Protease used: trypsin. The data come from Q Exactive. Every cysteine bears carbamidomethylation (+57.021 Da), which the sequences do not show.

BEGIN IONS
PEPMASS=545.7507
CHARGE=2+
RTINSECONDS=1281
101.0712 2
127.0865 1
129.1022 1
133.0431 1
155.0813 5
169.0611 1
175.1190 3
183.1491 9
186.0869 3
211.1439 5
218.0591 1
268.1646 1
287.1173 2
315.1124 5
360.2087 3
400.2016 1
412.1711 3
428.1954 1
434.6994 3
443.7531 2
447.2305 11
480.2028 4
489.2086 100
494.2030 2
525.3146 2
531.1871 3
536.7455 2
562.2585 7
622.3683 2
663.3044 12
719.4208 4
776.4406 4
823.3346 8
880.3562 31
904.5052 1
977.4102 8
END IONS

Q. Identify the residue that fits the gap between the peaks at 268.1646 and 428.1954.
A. The spacing comes out at 160.0308. That corresponds to cysteine (C) with carbamidomethylation, residue mass 160.0306.

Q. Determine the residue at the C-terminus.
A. R (arginine).

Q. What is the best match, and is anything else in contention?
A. LPGCTDSGAGR - 99%

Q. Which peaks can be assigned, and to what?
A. 127.0865 int. PG-CO, 133.0431 imm(C(cam)), 155.0813 int. PG, 175.1190 y1, 183.1491 a2, 186.0869 int. GAG, 211.1439 b2, 218.0591 int. GC, 268.1646 b3, 315.1124 int. PGC, 400.2016 a4, 412.1711 y8²⁺, 428.1954 b4, 447.2305 y5, 480.2028 y10-H2O²⁺, 489.2086 y10²⁺, 531.1871 int. PGCTD, 536.7455 parent-H2O²⁺, 562.2585 y6, 663.3044 y7, 823.3346 y8, 880.3562 y9, 977.4102 y10

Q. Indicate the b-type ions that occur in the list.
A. b2, b3 and b4.

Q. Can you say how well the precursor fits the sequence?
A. Expected m/z 545.7509; deviation -0.4 ppm.